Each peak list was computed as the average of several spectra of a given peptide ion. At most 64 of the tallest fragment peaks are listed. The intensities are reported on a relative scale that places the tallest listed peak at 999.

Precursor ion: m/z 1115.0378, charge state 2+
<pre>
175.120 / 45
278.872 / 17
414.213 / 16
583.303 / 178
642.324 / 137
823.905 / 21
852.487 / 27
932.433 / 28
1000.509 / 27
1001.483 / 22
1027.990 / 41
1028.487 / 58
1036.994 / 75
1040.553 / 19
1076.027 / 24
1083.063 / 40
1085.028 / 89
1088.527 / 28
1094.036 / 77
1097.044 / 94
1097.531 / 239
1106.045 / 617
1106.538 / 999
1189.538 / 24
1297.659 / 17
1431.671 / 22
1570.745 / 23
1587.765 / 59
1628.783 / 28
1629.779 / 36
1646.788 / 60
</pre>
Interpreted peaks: 175.120 y1; 583.303 y4; 932.433 y7; 1189.538 y9; 1431.671 y11; 1587.765 y12; 1001.483 y16++; 414.213 b4; 642.324 b6; 1040.553 b9; 1297.659 b11; 1646.788 b14; 823.905 b14++; 1027.990 b17++; 1570.745 y12-NH3; 1628.783 b14-H2O; 1106.045 prec-H2O++; 1106.538 prec-NH3++; 1028.487 b17++ M+1; 1629.779 b14-H2O M+1
Possible identities:
#1 ARGELDRIEQESFDFFNR - 90%
Elemental formula: C97H145N29O32
Monoisotopic mass: 2228.0610 Da
Intensity explained: 77%

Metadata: Material from Escherichia coli was analysed. Fragmented using HCD.